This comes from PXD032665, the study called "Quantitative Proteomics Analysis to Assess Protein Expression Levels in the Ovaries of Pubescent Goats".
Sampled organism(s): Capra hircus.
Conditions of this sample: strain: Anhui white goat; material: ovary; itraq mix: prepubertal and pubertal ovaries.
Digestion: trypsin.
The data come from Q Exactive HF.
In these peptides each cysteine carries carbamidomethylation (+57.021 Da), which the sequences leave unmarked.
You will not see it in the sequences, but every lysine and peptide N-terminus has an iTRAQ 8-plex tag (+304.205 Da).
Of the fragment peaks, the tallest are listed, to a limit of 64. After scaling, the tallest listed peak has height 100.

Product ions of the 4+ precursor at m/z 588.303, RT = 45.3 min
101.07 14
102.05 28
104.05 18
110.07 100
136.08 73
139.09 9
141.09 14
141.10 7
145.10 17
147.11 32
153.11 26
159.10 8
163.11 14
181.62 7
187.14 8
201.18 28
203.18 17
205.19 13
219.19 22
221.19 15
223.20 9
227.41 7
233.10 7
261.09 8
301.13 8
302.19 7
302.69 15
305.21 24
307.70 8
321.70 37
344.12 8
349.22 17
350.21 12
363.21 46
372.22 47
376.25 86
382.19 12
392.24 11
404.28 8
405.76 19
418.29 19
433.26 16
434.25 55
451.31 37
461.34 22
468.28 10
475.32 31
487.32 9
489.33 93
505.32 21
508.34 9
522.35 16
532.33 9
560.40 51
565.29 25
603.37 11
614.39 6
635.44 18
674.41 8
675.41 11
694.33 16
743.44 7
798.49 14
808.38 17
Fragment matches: y1 +K = 451.31; y2 +A = 522.35; y3 +L = 635.44; y4 +Y = 798.49; y5^2+ +H = 468.28; b1 +E = 434.25; b2 +M = 565.29; b3 +E = 694.33; b4 +N = 808.38; y2-NH3 = 505.32; imm E = 102.05; imm M = 104.05; imm H = 110.07; imm Y = 136.08; cleaved tag = 305.21
Best hit: EMENYEAPFHYLAK
Estimated probability: 0.99
Also possible: none
Formula: C94[13C]14H160N24[15N]2O30S; Explained intensity: 34%; Bond coverage: 9 of 13; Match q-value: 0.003; Protein match: Intraflagellar transport protein 27 homolog (IFT27, A0A8C2N947)